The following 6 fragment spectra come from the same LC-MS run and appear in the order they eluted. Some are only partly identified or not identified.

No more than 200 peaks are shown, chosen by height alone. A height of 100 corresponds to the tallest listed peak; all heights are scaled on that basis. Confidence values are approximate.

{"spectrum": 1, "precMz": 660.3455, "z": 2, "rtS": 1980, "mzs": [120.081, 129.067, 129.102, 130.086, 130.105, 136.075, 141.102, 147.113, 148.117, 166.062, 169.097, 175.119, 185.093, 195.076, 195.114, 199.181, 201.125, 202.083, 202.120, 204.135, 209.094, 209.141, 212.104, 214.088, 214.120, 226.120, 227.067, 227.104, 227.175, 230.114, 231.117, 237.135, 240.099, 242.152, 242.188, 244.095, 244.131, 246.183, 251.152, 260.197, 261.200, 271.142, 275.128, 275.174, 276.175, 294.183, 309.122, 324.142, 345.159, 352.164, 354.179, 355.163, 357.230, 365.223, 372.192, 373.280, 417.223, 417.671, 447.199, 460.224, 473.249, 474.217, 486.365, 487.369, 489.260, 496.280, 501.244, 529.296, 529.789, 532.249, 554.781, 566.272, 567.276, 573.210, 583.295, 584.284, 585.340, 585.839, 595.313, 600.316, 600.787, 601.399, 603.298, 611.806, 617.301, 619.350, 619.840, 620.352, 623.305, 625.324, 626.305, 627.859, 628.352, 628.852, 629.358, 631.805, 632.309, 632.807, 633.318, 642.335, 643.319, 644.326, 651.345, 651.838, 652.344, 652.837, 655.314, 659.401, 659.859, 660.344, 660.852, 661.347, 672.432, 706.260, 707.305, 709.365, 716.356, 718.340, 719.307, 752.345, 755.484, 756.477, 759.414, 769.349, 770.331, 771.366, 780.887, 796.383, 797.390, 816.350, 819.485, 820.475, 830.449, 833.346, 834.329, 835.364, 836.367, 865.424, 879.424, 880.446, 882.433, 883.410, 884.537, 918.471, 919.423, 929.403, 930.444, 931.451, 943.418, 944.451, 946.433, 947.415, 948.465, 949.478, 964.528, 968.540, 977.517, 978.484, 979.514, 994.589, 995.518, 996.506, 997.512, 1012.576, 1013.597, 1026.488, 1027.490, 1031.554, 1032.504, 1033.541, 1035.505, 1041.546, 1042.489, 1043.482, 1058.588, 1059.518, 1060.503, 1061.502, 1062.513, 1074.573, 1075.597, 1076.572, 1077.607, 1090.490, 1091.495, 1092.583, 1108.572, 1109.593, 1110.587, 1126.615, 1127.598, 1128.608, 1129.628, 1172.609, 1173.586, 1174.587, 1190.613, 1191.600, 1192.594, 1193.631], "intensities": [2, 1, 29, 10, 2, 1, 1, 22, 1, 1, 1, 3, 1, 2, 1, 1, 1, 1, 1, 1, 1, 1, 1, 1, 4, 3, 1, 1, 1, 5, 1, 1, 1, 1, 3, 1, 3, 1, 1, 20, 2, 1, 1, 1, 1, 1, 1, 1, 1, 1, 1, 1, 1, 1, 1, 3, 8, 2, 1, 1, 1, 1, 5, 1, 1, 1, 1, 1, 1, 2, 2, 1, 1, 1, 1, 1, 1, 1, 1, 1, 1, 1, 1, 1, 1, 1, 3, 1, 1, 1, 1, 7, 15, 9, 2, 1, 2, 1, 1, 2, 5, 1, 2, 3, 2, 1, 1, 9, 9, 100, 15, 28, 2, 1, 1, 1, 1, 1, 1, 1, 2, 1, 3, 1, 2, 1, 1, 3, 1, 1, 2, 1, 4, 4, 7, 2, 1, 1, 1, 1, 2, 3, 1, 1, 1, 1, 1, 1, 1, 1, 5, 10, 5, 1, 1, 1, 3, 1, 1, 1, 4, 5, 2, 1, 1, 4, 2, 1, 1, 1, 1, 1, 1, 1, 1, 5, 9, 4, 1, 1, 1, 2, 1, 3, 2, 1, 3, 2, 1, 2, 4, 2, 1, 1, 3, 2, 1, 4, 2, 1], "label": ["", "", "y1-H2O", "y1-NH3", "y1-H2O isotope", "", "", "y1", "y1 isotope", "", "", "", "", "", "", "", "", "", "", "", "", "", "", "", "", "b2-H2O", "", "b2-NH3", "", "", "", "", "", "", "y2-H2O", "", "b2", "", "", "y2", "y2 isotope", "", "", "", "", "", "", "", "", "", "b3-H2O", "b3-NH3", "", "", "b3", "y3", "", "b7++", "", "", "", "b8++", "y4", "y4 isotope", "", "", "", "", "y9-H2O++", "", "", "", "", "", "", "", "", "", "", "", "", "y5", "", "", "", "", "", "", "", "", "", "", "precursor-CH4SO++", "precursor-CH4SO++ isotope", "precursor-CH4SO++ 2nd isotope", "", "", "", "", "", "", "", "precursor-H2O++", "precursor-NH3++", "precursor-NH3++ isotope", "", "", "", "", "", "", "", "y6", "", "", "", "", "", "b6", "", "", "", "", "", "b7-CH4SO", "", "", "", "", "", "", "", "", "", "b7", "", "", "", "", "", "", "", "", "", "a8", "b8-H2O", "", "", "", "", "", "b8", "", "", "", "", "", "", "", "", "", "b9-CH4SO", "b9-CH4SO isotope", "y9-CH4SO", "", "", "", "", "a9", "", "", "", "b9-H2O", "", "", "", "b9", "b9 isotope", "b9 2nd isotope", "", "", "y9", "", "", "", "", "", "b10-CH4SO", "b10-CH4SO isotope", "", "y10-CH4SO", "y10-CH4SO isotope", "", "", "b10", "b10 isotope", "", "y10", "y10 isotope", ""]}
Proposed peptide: KDQQ[Deamidated]M[Oxidation]ADLILK [0.98]
PTMs: deamidation on Q4 and oxidation on M5 | Molecular formula: C56H98N14O20S | Calculated monoisotopic mass: 1318.6803 Da | Cleavages seen: 9 of 10 | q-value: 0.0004 | Measured neutral mass: 1318.676 Da

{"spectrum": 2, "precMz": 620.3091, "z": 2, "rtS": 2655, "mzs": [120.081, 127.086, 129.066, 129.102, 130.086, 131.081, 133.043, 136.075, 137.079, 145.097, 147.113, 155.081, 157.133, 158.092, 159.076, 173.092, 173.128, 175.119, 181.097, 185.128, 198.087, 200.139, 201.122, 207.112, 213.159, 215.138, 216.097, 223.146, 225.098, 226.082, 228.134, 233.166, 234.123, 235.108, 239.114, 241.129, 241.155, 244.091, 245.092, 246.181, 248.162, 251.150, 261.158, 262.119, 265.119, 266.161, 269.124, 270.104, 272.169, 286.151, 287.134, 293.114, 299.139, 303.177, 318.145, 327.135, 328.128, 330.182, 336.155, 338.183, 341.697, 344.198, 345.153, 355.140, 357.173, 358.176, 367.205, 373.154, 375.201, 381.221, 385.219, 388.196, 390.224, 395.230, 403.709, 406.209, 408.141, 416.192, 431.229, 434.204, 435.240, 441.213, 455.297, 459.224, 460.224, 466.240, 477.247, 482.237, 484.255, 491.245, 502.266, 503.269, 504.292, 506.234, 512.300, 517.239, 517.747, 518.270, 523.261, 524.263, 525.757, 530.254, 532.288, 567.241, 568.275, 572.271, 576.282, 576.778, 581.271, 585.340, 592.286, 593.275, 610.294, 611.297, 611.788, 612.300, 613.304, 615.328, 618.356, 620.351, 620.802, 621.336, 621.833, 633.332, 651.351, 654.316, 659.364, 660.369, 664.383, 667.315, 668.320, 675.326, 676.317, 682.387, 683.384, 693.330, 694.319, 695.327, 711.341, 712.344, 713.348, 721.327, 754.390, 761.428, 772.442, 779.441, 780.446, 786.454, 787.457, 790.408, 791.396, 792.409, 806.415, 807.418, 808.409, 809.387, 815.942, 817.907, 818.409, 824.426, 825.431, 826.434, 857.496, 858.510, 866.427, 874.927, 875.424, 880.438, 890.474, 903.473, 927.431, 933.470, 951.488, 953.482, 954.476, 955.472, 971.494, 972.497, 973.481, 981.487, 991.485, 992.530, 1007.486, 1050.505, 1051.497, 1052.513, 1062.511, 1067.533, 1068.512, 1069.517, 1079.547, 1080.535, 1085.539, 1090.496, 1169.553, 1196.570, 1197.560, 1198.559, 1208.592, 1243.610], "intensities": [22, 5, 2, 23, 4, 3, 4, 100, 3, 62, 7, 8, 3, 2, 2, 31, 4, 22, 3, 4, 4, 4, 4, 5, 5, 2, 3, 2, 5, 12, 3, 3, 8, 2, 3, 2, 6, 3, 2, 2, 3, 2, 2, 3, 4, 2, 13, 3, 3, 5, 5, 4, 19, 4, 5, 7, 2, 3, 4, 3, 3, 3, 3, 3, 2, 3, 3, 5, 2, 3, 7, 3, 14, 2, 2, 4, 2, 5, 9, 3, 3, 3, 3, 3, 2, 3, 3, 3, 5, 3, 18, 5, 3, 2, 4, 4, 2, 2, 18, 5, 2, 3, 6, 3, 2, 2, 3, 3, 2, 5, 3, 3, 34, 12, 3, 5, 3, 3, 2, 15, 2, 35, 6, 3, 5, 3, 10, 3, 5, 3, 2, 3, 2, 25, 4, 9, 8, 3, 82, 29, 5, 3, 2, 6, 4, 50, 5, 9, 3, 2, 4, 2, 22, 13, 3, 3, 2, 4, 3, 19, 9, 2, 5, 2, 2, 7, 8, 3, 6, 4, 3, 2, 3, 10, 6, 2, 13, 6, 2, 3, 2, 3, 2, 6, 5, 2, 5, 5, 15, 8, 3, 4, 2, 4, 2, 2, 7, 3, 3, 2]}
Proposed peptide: not identified
Measured neutral mass: 1238.604 Da

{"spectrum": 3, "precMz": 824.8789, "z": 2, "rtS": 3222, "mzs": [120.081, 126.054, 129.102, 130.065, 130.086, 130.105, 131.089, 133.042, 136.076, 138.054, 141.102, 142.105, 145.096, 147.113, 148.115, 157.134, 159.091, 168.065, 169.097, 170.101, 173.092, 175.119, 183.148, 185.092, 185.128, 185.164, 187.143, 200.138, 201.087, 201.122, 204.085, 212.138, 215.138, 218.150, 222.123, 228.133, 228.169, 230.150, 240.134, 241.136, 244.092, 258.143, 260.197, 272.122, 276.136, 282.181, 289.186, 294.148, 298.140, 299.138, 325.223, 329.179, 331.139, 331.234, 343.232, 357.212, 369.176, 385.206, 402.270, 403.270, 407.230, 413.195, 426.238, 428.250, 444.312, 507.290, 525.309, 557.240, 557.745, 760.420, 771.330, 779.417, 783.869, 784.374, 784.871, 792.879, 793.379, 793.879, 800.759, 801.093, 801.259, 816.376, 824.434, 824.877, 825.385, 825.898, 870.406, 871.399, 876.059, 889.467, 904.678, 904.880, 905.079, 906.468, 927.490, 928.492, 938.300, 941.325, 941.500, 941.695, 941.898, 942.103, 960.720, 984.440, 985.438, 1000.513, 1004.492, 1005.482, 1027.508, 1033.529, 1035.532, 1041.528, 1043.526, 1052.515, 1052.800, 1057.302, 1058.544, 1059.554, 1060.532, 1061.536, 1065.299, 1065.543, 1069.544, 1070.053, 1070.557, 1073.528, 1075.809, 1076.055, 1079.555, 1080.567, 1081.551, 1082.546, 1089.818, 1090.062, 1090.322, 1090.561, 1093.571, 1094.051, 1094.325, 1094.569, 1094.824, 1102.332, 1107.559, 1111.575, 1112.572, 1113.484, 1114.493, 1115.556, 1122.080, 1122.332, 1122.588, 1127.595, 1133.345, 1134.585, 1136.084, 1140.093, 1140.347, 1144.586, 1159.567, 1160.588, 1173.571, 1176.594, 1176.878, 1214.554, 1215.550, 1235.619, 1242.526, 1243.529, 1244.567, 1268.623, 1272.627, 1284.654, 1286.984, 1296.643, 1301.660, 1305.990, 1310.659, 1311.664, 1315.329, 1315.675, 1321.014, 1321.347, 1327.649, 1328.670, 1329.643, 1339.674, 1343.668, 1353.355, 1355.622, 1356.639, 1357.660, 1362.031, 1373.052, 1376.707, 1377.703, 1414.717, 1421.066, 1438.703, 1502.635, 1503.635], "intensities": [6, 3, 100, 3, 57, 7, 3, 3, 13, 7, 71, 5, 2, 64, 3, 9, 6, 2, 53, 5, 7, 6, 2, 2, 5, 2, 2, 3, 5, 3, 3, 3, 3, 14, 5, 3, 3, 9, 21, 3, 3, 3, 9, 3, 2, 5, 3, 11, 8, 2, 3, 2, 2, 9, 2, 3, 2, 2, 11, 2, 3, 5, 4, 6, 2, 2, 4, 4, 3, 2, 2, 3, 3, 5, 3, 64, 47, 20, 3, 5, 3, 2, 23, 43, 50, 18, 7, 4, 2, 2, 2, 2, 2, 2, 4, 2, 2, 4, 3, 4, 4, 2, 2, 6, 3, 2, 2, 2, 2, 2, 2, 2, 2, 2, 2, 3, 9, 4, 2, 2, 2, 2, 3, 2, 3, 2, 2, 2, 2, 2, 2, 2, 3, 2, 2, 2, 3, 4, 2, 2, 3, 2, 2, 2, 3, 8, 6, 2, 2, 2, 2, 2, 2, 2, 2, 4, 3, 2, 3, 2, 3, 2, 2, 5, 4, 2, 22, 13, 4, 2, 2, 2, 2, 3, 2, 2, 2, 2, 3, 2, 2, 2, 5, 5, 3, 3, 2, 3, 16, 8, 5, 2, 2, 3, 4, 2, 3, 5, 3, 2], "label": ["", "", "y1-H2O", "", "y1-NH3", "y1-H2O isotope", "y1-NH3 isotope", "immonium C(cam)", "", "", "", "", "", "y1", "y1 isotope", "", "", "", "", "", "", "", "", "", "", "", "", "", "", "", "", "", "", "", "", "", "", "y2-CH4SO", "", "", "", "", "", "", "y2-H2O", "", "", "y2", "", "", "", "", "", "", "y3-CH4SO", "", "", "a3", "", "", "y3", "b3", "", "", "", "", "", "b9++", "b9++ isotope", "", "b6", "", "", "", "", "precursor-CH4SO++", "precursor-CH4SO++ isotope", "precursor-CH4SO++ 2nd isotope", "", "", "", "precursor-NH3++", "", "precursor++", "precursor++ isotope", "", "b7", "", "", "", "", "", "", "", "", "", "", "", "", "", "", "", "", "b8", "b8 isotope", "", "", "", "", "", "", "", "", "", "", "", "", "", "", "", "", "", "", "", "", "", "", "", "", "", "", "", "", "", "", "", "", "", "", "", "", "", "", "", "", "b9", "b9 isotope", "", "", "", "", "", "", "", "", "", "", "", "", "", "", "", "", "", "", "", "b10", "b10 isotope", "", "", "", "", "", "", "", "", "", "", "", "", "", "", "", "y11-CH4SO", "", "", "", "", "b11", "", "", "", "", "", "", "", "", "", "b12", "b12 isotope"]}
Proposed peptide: C[Pyro-carbamidomethyl]LRPC[Carbamidomethyl]TVNEELM[Oxidation]K [0.60] or anything else [0.40]
Measured neutral mass: 1647.743 Da

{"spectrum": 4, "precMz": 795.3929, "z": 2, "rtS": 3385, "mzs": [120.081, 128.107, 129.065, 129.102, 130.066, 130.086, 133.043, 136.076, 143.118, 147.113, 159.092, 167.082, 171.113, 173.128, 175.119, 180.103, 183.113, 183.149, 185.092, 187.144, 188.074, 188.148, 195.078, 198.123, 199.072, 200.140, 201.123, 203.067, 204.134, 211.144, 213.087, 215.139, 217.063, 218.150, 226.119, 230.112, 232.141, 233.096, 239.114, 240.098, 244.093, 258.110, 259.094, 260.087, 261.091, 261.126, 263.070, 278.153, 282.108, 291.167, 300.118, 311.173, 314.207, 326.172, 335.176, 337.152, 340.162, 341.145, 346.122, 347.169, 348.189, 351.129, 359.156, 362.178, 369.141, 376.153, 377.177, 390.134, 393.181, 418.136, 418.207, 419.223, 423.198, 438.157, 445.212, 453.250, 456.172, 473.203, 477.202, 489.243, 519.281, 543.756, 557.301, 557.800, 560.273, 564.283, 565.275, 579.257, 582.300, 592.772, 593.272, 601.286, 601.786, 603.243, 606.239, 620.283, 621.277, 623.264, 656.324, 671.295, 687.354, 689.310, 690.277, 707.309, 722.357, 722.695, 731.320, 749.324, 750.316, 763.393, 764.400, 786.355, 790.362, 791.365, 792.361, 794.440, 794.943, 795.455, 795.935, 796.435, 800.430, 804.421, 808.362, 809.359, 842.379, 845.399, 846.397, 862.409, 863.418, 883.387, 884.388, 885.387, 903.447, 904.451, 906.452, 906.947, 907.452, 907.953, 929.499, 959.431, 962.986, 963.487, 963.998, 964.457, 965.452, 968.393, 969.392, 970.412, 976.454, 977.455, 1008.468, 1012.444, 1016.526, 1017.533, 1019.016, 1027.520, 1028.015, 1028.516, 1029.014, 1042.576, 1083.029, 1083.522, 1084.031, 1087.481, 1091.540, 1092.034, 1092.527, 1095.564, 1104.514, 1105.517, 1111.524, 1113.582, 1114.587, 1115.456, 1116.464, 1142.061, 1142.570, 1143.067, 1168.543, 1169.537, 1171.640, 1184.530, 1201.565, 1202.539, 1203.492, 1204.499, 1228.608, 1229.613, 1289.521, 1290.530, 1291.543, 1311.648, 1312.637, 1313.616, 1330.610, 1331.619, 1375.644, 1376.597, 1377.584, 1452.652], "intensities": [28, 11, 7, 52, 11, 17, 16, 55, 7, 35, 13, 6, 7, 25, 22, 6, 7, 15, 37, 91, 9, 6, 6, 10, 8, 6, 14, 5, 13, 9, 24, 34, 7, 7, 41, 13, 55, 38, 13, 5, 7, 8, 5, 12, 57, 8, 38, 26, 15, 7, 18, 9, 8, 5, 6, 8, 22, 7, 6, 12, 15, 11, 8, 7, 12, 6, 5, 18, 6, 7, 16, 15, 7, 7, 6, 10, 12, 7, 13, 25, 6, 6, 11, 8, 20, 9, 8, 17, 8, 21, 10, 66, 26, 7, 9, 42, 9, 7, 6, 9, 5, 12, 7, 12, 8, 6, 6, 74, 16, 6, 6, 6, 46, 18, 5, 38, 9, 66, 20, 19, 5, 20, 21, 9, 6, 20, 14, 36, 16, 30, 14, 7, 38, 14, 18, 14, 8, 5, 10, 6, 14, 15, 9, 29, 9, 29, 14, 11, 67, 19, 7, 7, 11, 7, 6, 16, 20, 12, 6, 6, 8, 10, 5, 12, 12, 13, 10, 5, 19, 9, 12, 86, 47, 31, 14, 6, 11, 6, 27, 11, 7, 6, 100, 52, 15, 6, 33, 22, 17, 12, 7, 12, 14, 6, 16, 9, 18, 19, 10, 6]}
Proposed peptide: none found
Measured neutral mass: 1588.771 Da

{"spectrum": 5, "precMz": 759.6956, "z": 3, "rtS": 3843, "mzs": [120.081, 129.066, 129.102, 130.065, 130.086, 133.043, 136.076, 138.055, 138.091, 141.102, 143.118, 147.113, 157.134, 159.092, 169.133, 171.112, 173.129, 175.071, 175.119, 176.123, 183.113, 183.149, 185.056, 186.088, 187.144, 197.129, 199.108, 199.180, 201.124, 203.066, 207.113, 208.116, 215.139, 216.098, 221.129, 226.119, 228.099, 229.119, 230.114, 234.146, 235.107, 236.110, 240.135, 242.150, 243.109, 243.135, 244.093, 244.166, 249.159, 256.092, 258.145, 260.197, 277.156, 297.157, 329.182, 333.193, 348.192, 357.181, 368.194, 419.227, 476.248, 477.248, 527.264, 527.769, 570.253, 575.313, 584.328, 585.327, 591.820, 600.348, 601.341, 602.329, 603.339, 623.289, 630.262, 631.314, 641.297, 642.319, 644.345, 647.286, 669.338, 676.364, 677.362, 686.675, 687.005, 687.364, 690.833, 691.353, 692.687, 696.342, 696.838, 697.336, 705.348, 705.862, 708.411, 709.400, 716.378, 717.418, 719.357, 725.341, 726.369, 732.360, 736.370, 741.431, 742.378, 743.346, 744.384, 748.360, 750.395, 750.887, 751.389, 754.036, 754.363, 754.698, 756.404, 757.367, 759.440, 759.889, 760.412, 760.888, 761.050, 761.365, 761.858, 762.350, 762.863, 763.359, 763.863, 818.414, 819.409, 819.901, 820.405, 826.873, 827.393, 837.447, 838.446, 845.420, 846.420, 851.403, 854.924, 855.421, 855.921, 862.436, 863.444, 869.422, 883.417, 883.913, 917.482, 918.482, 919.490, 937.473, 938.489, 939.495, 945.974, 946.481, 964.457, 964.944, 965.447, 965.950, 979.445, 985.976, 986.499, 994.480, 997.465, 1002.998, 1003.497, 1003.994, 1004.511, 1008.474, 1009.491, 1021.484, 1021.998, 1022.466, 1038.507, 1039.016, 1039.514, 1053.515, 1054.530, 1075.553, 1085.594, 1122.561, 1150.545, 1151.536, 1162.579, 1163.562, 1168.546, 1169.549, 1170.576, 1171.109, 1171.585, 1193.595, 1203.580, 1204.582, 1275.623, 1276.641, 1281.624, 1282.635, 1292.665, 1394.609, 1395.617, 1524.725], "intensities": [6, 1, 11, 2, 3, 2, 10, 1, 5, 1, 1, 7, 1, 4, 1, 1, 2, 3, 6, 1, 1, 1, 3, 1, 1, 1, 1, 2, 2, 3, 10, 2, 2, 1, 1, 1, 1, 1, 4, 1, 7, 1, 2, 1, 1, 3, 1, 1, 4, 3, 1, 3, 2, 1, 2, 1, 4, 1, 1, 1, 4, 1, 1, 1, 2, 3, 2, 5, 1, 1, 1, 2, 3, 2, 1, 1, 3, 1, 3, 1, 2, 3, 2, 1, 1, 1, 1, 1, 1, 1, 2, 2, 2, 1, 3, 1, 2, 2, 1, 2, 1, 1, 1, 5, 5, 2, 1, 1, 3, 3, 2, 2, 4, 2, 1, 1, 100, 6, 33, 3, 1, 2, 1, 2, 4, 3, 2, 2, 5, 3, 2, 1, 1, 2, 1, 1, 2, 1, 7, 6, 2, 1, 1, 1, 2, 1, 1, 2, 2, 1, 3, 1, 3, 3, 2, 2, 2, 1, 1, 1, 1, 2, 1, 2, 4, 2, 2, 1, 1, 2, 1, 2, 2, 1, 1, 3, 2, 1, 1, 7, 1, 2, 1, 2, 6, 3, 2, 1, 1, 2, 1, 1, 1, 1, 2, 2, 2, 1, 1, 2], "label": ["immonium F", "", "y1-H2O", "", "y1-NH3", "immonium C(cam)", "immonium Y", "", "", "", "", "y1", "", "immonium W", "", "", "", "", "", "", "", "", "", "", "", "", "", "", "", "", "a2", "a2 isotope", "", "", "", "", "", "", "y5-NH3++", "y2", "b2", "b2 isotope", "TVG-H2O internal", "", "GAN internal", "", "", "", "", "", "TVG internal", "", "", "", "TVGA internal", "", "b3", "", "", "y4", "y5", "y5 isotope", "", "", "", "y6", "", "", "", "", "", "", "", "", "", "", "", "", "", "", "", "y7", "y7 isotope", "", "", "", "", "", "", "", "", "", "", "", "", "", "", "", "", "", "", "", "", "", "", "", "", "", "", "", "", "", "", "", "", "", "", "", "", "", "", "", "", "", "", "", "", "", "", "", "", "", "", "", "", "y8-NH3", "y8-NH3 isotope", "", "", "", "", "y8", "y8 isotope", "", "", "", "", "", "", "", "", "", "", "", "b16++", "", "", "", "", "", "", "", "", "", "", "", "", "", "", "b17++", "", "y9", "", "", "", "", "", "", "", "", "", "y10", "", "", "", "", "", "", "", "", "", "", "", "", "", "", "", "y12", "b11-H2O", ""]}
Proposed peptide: SFIYIEKDQEC[Carbamidomethyl]WTVGANSK via the M+2 peak [0.70] or SFIYIEKDQ[Deamidated]EC[Carbamidomethyl]WTVGANSK via the M+1 peak [0.30]
Measured neutral mass: 2276.065 Da (M+2 peak)

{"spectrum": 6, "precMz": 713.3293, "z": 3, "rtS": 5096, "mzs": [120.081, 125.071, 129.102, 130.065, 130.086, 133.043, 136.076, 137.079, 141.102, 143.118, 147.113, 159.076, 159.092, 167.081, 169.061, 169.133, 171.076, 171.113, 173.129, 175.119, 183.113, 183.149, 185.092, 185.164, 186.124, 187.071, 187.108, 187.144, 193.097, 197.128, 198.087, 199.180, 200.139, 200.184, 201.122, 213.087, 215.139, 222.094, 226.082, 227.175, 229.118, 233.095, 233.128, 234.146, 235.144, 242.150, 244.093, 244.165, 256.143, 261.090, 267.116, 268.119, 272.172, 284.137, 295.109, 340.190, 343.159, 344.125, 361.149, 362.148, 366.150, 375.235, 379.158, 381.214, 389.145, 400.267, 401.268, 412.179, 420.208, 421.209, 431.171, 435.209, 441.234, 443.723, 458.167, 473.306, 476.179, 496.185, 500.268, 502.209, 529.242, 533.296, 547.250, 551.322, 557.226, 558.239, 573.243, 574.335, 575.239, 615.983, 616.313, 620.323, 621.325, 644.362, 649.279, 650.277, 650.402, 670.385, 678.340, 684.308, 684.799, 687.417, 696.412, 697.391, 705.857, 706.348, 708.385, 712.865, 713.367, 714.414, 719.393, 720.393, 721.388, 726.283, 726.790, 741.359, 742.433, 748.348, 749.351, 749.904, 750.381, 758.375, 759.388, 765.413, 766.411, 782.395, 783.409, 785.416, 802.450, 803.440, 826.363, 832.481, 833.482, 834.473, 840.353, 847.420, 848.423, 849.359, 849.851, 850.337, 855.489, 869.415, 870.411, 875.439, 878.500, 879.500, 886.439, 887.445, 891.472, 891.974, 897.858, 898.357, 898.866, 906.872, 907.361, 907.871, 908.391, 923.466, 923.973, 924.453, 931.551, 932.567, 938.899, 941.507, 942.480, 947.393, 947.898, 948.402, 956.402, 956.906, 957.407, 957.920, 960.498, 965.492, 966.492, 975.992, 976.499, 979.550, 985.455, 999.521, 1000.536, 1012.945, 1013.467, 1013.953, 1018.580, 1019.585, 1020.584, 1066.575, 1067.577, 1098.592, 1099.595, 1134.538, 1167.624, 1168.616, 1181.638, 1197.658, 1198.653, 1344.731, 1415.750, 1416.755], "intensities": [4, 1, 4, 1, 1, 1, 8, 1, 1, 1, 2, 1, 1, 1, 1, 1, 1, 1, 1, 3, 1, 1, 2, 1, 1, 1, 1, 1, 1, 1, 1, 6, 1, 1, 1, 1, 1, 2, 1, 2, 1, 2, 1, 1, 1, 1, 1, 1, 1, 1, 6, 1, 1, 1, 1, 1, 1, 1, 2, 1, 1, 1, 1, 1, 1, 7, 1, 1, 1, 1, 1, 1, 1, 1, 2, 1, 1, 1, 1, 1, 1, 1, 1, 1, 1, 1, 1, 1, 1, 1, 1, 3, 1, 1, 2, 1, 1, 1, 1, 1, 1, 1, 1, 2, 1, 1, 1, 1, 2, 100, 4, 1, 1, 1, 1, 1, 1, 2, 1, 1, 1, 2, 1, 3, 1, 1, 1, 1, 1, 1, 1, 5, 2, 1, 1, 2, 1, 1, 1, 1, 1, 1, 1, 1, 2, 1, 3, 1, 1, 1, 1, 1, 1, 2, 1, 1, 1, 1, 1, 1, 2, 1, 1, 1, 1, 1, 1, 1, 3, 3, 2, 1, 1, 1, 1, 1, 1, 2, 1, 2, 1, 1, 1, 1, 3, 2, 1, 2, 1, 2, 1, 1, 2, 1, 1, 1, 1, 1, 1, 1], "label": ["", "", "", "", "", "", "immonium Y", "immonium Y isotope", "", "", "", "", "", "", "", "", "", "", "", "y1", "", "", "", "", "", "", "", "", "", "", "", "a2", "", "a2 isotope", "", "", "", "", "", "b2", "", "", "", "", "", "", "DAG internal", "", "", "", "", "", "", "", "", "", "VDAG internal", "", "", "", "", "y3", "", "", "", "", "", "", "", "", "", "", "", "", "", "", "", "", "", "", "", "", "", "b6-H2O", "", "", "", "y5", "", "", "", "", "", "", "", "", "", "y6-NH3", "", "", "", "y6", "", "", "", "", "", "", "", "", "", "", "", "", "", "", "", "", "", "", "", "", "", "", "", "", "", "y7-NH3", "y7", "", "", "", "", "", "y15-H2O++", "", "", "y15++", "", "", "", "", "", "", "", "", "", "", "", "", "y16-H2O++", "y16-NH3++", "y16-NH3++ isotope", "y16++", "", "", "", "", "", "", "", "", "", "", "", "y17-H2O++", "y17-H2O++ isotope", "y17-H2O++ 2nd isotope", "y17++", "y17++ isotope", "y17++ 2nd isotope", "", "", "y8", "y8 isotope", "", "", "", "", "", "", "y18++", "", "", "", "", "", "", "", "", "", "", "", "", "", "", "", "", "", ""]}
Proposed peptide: LIVDAGSDNSYYDLAQSLR, carrying a calcium ion in place of two protons (+37.947 Da) at an undetermined site [0.90]
Measured neutral mass: 2136.966 Da

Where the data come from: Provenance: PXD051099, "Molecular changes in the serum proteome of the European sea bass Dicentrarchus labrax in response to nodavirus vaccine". organism=Dicentrarchus labrax. Recorded for this sample: material: blood serum. Enzyme: trypsin. Acquisition was done on Orbitrap Exploris 480.